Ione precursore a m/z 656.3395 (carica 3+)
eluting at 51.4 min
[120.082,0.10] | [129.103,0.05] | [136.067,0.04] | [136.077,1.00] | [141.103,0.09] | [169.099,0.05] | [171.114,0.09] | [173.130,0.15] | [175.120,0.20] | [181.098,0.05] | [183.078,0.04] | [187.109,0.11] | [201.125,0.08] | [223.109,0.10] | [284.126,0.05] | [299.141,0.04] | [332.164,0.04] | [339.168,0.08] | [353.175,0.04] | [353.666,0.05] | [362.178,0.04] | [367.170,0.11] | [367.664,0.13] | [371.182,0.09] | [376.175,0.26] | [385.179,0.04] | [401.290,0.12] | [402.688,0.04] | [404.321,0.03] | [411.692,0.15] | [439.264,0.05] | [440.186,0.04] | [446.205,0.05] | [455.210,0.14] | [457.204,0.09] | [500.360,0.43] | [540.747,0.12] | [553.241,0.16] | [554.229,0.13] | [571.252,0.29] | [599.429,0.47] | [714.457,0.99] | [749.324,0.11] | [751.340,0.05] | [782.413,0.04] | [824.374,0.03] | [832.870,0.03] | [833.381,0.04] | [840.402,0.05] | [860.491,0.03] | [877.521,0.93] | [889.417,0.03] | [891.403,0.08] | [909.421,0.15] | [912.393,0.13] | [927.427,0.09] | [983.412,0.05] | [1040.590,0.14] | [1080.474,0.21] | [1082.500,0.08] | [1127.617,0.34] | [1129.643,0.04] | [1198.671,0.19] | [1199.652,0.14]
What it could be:
#1 QAEQNPTASYYN[+0.9840]VVLLR [0.99]
Modified residues: deamidation on N12
Error: +8.7 ppm
From protein: F-BAR domain only protein 1 (FCHO1, O14526)
Protein positions: 724-740
Protein's organism: Homo sapiens
Order taken from the database: Q1-Q4, P6-A8
Fragment matches:
[120.082,0.10] [n/a] | [129.103,0.05] [n/a] | [136.067,0.04] [n/a] | [136.077,1.00] [Imm-Y] | [141.103,0.09] [n/a] | [169.099,0.05] [n/a] | [171.114,0.09] [n/a] | [173.130,0.15] [n/a] | [175.120,0.20] [y1] | [181.098,0.05] [n/a] | [183.078,0.04] [b2-NH3] | [187.109,0.11] [n/a] | [201.125,0.08] [n/a] | [223.109,0.10] [n/a] | [284.126,0.05] [n/a] | [299.141,0.04] [n/a] | [332.164,0.04] [n/a] | [339.168,0.08] [n/a] | [353.175,0.04] [n/a] | [353.666,0.05] [n/a] | [362.178,0.04] [n/a] | [367.170,0.11] [n/a] | [367.664,0.13] [n/a] | [371.182,0.09] [n/a] | [376.175,0.26] [n/a] | [385.179,0.04] [n/a] | [401.290,0.12] [y3] | [402.688,0.04] [n/a] | [404.321,0.03] [n/a] | [411.692,0.15] [n/a] | [439.264,0.05] [y7++] | [440.186,0.04] [b4-NH3] | [446.205,0.05] [n/a] | [455.210,0.14] [n/a] | [457.204,0.09] [b4] | [500.360,0.43] [y4] | [540.747,0.12] [n/a] | [553.241,0.16] [b5-H2O] | [554.229,0.13] [b5-NH3] | [571.252,0.29] [b5] | [599.429,0.47] [y5] | [714.457,0.99] [y6] | [749.324,0.11] [n/a] | [751.340,0.05] [b7-H2O] | [782.413,0.04] [n/a] | [824.374,0.03] [n/a] | [832.870,0.03] [n/a] | [833.381,0.04] [n/a] | [840.402,0.05] [n/a] | [860.491,0.03] [y7-NH3] | [877.521,0.93] [y7] | [889.417,0.03] [n/a] | [891.403,0.08] [n/a] | [909.421,0.15] [b9-H2O] | [912.393,0.13] [n/a] | [927.427,0.09] [b9] | [983.412,0.05] [n/a] | [1040.590,0.14] [y8] | [1080.474,0.21] [n/a] | [1082.500,0.08] [n/a] | [1127.617,0.34] [y9] | [1129.643,0.04] [n/a] | [1198.671,0.19] [n/a] | [1199.652,0.14] [n/a]

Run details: Derived from Homo sapiens. Protease used: trypsin. Note that fragmentation was by HCD.